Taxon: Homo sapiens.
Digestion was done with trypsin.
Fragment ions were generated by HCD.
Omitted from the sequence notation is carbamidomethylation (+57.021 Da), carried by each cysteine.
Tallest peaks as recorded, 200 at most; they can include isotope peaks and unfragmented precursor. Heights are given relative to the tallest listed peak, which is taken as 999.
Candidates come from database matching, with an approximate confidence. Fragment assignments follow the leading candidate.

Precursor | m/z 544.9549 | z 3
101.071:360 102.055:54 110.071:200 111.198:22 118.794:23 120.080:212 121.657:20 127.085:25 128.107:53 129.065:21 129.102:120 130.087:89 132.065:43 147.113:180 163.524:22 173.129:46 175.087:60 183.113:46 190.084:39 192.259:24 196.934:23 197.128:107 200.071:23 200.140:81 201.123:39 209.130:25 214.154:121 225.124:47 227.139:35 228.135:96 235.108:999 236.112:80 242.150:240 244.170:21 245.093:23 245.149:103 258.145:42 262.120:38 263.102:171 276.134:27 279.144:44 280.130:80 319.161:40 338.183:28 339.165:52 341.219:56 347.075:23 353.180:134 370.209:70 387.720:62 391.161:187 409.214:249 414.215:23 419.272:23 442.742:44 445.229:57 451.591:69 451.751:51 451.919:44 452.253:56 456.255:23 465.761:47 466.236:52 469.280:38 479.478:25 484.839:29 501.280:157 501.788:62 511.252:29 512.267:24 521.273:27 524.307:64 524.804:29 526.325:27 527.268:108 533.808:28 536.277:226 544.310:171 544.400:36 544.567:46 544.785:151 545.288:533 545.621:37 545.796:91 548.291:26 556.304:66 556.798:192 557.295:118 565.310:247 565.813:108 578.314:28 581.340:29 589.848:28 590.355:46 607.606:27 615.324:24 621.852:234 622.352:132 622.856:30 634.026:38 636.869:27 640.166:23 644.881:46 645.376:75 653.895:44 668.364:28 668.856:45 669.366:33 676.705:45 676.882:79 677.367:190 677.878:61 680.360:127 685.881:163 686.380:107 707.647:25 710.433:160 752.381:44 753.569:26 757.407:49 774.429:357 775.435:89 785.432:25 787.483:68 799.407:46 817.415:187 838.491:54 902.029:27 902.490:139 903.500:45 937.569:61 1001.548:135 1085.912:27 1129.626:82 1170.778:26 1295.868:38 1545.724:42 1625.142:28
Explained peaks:
- 101.07: imm. Q
- 120.08: imm. F
- 129.10: y1-H2O
- 130.09: y1-NH3
- 147.11: y1
- 197.13: int(PV)
- 200.14: int(QV-CO)
- 214.15: int(QI-CO)
- 228.14: int(QV)
- 235.11: a2
- 236.11: a2 iso1
- 242.15: int(QI)
- 245.09: b2-H2O
- 258.15: y2-NH3
- 263.10: b2
- 276.13: int(FQ)
- 341.22: int(IQV)
- 370.21: int(QIQ)
- 387.72: y6++
- 391.16: b3
- 451.75: y7++
- 452.25: y7++ iso1
- 469.28: y8-CH4SO++
- 501.28: y8++
- 556.80: y9-NH3++
- 557.30: y9-NH3++ iso1
- 565.31: y9++
- 565.81: y9++ iso1
- 578.31: y4
- 621.85: y10++
- 622.35: y10++ iso1
- 622.86: y10++ iso2
- 677.37: y5
- 685.88: y11++
- 686.38: y11++ iso1
- 710.43: y6-CH4SO
- 757.41: y6-NH3
- 774.43: y6
- 775.44: y6 iso1
- 838.49: y7-CH4SO
- 902.49: y7
- 903.50: y7 iso1
- 1001.55: y8
- 1129.63: y9
Top candidate: DFQIQVQPVRM(+15.99)QK
Confidence in the match: 0.99
PTMs: oxidation on M11
Monoisotopic mass: 1631.8454 Da
Mass error: -1.5 ppm
Share of listed intensity explained: 54%
From protein: Inositol 1,4,5-triphosphate receptor associated 1 (IRAG1, Q9Y6F6)
Location: 430-442
Organism: Homo sapiens
Observed mass: 1631.843 Da